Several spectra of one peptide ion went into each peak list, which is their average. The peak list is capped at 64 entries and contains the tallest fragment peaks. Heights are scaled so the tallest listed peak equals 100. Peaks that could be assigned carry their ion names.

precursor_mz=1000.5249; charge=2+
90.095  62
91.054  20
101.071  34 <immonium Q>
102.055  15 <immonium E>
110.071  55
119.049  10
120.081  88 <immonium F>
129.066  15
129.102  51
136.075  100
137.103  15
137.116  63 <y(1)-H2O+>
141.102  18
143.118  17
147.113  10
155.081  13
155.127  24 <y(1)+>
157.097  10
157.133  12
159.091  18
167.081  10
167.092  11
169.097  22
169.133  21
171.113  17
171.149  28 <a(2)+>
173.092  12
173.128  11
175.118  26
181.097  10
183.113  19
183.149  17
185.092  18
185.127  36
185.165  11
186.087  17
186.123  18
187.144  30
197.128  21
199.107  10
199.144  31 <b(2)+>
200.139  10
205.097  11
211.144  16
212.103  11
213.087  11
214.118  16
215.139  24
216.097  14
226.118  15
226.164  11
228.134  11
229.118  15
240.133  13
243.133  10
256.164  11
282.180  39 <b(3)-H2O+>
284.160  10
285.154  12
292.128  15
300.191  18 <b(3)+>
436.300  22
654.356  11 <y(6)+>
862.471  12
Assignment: VVTLSGFVESQAQAEEAVK[+8.0142] [60%]

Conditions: The origin of the sample is Escherichia coli. These are HCD spectra.